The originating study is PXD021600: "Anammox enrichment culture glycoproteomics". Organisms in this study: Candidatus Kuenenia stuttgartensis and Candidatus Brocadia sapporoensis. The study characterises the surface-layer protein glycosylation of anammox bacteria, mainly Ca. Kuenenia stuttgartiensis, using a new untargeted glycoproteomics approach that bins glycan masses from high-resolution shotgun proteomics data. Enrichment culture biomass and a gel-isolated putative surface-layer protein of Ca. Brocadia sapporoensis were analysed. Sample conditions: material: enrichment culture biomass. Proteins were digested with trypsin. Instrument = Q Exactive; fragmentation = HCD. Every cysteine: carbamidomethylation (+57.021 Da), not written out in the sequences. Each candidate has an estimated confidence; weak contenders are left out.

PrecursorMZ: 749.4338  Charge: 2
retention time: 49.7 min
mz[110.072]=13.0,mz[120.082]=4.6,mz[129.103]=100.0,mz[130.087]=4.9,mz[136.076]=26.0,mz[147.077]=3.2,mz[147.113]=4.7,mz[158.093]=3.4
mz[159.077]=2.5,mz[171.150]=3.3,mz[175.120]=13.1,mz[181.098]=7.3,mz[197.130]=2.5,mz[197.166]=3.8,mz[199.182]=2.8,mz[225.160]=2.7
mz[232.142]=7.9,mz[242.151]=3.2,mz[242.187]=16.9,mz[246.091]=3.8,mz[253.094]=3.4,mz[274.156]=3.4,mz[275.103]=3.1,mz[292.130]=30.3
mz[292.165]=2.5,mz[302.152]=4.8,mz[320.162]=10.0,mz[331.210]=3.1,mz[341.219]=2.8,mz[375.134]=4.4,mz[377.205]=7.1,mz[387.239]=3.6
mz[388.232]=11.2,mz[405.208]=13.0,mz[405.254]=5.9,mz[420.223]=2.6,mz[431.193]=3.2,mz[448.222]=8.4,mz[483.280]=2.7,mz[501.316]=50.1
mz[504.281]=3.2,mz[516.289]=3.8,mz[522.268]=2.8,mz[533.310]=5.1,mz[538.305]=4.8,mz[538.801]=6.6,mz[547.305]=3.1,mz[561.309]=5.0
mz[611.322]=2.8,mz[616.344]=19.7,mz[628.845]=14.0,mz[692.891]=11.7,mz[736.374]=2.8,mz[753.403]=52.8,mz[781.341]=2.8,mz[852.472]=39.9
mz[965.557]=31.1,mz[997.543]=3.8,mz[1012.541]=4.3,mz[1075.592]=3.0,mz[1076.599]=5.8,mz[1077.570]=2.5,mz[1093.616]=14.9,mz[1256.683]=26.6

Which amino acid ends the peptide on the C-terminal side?
R, that is, arginine.

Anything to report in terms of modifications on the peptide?
Negative.

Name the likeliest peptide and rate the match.
IKYQLVHDLGVGR 99%

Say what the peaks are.
* 110.072 = Imm-H
* 136.076 = Imm-Y
* 158.093 = y1-17
* 175.120 = y1
* 225.160 = b2-17
* 232.142 = y2
* 242.151 = int QL
* 242.187 = b2
* 253.094 = int HD
* 292.130 = int YQ
* 292.165 = int KY
* 331.210 = y3
* 341.219 = int QLV
* 377.205 = y7(2+)
* 387.239 = b3-18
* 388.232 = y4
* 405.254 = b3
* 420.223 = int KYQ
* 483.280 = y9(2+)
* 501.316 = y5
* 504.281 = int YQLV
* 516.289 = b4-17
* 533.310 = b4
* 538.305 = y10-18(2+)
* 538.801 = y10-17(2+)
* 616.344 = y6
* 628.845 = y11(2+)
* 692.891 = y12(2+)
* 736.374 = y7-17
* 753.403 = y7
* 852.472 = y8
* 965.557 = y9
* 997.543 = b8
* 1076.599 = y10-17
* 1093.616 = y10
* 1256.683 = y11

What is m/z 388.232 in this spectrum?
The ion at m/z 388.232 is y4, corresponding to the last 4 residues (GVGR), charge 1+.

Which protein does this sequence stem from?
Alkyl hydroperoxide reductase C (kustc0541, Q1PVM6, Kuenenia stuttgartiensis), residues 133 to 145; the same sequence is also encoded elsewhere (other genes: 2).